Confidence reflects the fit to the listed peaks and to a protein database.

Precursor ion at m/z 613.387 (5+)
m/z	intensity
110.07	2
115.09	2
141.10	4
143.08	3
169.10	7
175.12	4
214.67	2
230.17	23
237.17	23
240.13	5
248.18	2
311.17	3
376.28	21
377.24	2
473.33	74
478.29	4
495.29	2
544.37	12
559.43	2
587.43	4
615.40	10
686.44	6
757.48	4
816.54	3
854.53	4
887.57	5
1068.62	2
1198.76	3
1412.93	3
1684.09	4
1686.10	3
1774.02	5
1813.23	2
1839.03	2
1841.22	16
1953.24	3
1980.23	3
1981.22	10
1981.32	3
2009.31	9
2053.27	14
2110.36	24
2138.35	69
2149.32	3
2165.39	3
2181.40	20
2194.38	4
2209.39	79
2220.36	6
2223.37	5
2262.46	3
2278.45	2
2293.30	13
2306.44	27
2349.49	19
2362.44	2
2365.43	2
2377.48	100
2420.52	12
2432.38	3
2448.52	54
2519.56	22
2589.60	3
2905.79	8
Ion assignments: 376.28 = y1+ +K[TMT6plex] | 473.33 = y2+ +P | 237.17 = y2++ | 544.37 = y3+ +A | 615.40 = y4+ +A | 686.44 = y5+ +A | 757.48 = y6+ +A | 854.53 = y7+ +P | 587.43 = b1+ +[TMT6plex]-K[TMT6plex] | 816.54 = b4+ +TGA | 887.57 = b5+ +A | 1412.93 = b8+ +PAK[TMT6plex] | 1841.22 = b10+ +AK[TMT6plex] | 2009.31 = b12+ +PA | 2138.35 = b13+ +E | 2209.39 = b14+ +A | 2306.44 = b15+ +P | 2377.48 = b16+ +A | 2448.52 = b17+ +A | 2519.56 = b18+ +A | 559.43 = a1+ | 1813.23 = a10+ | 1981.32 = a12+ | 2110.36 = a13+ | 2181.40 = a14+ | 2278.45 = a15+ | 2349.49 = a16+ | 2420.52 = a17+ | 115.09 = internal AA-CO | 141.10 = internal AP-CO | 143.08 = internal AA | 169.10 = internal AP | 240.13 = internal AAP | 311.17 = internal AAPA | 230.17 = whole tag
Top hit: [TMT6plex]-K[TMT6plex]TGAAPAK[TMT6plex]AK[TMT6plex]PAEAPAAAAPK[TMT6plex] (99%)
Chemical formula: C125[13C]20H245N30[15N]5O35
Monoisotopic mass: 3061.8990 Da
Share of listed intensity explained: 85%
Bond coverage: 14 of 20
Source protein: Dihydrolipoyllysine-residue succinyltransferase component of 2-oxoglutarate dehydrogenase complex, mitochondrial (DLST, P36957)
Protein positions: 145-165
Taxon: Homo sapiens
Measured neutral mass: 3061.899 Da
Stretches of unproven order: T2-A4, P6-K8, A9-K10, P11-A12

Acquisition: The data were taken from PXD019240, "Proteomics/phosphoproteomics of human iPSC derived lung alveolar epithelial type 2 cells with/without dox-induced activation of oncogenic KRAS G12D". Source organism: Homo sapiens. Recorded for this sample: strain: iPSC line with NKX2-1 GFP and SFTPC tdTomato reporters; material: iPSC-derived alveolar epithelial type 2 cells; genotype: doxycycline-inducible KRAS G12D in AAVS1; extract: whole proteome; tmt mix: doxycycline vs vehicle. Peptides were produced with trypsin as the protease. The instrument was Q Exactive HF-X. Processing: isotope clusters collapsed and converted to charge 1; other peaks left as measured.